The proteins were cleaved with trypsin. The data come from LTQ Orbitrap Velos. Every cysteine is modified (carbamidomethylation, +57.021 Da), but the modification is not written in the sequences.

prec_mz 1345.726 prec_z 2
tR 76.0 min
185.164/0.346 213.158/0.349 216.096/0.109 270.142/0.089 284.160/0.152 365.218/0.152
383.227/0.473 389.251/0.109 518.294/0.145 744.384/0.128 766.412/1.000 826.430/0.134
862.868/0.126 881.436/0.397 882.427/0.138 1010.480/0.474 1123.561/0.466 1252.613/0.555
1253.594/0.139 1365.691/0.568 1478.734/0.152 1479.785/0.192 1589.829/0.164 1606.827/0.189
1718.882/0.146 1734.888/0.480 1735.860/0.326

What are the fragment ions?
y3 +TLR at 389.251; y4 +E at 518.294; y6 +TF at 766.412; y7 +D at 881.436; y8 +E at 1010.480; y9 +I at 1123.561; y10 +E at 1252.613; y11 +I at 1365.691; y13 +QI at 1606.827; y14 +Q at 1734.888; b2 +VI at 213.158; y13-NH3 at 1589.829; b4-H2O at 383.227; b8-NH3 at 826.430; a2 at 185.164; internal TN at 216.096

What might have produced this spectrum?
1. VISTITNNIQQIIEIEDTFETLR 90%

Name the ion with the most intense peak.
At m/z 766.412: y6, corresponding to the last 6 residues (TFETLR), charge 1+.

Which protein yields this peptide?
Transforming growth factor-beta-induced protein ig-h3 (TGFBI, Q15582), residues 235 to 257.